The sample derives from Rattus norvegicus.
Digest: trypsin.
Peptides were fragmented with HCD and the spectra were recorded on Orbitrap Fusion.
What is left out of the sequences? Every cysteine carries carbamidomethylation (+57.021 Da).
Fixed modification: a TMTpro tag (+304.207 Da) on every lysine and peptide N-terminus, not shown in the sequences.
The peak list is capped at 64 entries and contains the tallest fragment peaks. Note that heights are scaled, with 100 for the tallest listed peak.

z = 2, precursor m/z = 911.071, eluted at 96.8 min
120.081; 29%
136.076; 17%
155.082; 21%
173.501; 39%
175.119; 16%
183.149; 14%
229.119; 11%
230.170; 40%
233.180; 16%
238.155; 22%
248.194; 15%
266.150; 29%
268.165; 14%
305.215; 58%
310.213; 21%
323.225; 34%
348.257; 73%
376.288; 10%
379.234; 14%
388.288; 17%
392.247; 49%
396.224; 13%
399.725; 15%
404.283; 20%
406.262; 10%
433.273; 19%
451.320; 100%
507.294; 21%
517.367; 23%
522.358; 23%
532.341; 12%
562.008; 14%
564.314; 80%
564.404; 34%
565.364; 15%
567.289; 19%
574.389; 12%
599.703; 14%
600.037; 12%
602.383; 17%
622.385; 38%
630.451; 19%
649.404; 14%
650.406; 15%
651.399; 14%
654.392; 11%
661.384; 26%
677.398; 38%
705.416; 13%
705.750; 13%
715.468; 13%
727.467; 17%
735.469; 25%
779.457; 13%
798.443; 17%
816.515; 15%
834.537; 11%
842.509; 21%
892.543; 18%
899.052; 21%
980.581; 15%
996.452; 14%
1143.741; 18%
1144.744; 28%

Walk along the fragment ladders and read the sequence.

Neutral mass 1820.127 Da (precursor m/z 911.071, 2+).

y series read C-terminus first; origin at water plus a proton (19.018):
y1 451.320: +432.302 = K(+304.21)
y2 522.358: +71.038 = A
y3 651.399: +129.041 = E
y4 779.457: +128.058 = Q
y5 892.543: +113.086 = L/I
The whole peptide (MH+) lies 928.59 above the last y ion, matching a gap (residues unknown)

With a proton (1.007) as the starting point, the b ladder from the N-terminus reads:
b1 392.247: +391.240 = S with the terminal +304.21
b3 602.383: +210.136 = a gap consistent with L/I + P
b4 715.468: +113.085 = L/I
b5 816.515: +101.047 = T

From b 816.515, y 892.543 and the neutral mass: 113.08 = L/I

The steps fix S[gap 210.136]LTLLQEAK, where a mass stands for residues that they leave open. Each L may be isoleucine.

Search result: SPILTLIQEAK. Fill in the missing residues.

210.136 = PI (calculated 210.137)
Peptide mass: 1820.127 Da (calculated).

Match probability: 0.99
Fragment matches: 451.320 is y1+ +K; 522.358 is y2+ +A; 651.399 is y3+ +E; 779.457 is y4+ +Q; 892.543 is y5+ +I; 392.247 is b1+ +S; 602.383 is b3+ +PI; 715.468 is b4+ +L; 816.515 is b5+ +T; 574.389 is a3+; 305.215 is whole tag